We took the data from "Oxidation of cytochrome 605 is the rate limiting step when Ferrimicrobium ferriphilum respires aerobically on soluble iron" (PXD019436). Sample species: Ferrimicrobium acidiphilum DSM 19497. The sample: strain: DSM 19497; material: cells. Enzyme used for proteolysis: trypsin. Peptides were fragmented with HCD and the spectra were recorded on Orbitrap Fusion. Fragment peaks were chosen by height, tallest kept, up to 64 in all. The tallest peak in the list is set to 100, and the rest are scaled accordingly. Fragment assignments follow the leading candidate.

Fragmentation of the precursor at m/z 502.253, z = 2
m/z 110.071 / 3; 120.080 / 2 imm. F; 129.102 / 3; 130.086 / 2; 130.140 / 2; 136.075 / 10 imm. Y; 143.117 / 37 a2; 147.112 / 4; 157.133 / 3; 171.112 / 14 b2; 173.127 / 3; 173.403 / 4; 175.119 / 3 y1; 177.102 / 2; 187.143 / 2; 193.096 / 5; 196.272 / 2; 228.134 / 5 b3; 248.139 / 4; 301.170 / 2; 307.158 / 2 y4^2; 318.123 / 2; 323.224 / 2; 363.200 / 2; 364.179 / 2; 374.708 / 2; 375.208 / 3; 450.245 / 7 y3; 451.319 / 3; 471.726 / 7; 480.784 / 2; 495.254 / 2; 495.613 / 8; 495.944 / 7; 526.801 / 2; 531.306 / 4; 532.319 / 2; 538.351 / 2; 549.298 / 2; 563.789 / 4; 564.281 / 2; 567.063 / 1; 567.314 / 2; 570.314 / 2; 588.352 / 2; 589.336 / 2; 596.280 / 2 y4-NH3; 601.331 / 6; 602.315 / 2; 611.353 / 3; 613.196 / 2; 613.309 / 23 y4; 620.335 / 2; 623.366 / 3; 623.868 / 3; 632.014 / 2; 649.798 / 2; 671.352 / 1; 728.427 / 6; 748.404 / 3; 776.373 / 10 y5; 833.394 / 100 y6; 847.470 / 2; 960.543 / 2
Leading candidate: AVGYYFQR, very high, 99%
Modified residues: none | Molecular formula: C48H66N12O12 | Theoretical neutral mass: 1002.4923 Da | Explained intensity: 60% | Bonds covered: 5 of 7 | From protein: Uncharacterized protein (FEAC_18960, A0A0D8FVY4) | Species: Ferrimicrobium acidiphilum